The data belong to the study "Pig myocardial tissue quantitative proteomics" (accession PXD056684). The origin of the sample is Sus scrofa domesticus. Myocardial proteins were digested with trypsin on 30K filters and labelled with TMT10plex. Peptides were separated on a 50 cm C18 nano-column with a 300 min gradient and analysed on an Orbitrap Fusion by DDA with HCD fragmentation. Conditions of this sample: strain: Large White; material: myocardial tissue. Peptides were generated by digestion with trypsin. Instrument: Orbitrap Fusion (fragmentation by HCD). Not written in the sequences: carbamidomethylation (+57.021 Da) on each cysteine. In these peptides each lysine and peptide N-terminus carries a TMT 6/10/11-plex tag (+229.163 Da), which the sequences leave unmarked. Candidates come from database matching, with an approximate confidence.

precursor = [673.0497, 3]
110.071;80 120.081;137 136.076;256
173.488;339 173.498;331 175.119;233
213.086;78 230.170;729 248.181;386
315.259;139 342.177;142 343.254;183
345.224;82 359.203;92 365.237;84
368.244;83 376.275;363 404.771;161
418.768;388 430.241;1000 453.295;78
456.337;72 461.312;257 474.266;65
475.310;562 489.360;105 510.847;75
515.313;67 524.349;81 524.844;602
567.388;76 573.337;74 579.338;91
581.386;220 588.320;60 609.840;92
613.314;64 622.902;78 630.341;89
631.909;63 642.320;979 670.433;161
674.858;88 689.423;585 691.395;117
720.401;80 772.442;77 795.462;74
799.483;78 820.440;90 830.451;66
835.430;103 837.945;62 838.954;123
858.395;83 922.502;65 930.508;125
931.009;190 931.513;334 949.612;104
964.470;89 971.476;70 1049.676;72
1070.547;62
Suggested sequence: ILVDEERLEWEK (0.90)
PTMs: only the fixed ones; Molecular formula: C86[13C]8H151N19[15N]2O27; Precursor mass error: -1.2 ppm; Bonds covered: 7 of 11; Order not fixed by the main ion series: V3-D4, E6-L8, W10-E11
Peak assignments: 376.28 is y1 | 691.40 is y3 | 820.44 is y4 | 609.84 is y7^2+ | 837.95 is y11^2+ | 343.25 is b1 | 456.34 is b2 | 670.43 is b4 | 799.48 is b5 | 315.26 is a1 | 230.17 is intact tag